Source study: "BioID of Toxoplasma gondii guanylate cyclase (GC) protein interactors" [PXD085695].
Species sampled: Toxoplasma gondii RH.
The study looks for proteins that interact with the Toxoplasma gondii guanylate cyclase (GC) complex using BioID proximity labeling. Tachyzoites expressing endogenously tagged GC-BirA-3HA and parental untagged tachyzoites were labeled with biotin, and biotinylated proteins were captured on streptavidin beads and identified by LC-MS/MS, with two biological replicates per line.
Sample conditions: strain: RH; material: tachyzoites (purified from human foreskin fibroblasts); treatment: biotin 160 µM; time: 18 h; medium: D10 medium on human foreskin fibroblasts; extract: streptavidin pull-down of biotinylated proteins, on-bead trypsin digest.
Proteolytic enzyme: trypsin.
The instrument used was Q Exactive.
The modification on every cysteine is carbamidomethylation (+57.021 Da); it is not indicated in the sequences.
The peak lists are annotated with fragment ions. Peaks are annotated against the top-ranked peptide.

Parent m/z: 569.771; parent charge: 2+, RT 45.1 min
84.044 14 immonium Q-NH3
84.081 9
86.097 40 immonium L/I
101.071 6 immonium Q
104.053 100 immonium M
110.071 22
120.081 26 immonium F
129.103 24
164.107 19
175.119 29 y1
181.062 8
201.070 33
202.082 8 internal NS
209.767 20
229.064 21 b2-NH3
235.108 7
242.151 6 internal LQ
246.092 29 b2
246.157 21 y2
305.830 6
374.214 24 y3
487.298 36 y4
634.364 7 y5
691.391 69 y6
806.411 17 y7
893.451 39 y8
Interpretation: MNSDGFLQAR
Confidence: confident
PTMs: none
Molecular formula: C47H75N15O16S
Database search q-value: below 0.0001
Protein: Eukaryotic porin domain-containing protein (BN1205_071460, B6KRZ3)
Residues: 241-250
Taxon: Toxoplasma gondii
Residues the ladder does not order: M1-N2